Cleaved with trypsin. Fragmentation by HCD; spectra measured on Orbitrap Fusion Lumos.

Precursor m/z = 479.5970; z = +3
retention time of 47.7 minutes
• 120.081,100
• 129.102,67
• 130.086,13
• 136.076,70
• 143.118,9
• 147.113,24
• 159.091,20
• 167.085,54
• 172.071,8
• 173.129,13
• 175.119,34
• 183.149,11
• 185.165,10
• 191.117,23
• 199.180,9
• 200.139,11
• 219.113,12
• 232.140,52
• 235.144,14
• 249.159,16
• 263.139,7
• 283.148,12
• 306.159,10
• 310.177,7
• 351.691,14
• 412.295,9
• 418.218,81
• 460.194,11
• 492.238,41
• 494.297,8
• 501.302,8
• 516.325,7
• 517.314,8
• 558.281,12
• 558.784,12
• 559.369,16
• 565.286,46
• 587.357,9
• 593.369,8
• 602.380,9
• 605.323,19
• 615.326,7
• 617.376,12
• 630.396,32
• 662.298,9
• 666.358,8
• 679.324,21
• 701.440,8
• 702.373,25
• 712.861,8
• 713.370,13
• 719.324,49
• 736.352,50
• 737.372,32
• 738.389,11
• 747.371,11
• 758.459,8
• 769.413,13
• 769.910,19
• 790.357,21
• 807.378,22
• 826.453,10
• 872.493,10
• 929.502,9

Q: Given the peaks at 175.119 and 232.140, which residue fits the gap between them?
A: Observed 57.021, residue mass 57.021, matched to glycine (G).

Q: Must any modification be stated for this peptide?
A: None.

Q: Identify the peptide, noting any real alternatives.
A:
- AKIVFAAGNFWGR - 99%

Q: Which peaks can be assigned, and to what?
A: 120.081 (imm F); 159.091 (imm W); 172.071 (int(GN)); 175.119 (y1); 200.139 (b2); 232.140 (y2); 283.148 (y4^2); 412.295 (b4); 418.218 (y3); 565.286 (y4); 630.396 (b6); 662.298 (y5-17); 679.324 (y5); 701.440 (b7); 719.324 (y6-17); 736.352 (y6); 758.459 (b8); 790.357 (y7-17); 807.378 (y7); 872.493 (b9)
Further peaks fit a co-eluting peptide: AFYKGVAPLWMR, 3+, precursor 480.26. Ions: 219.113 (b2); 306.159 (y2); 492.238 (y3); 605.323 (y4); 666.358 (b6); 702.373 (y5); 929.502 (y8)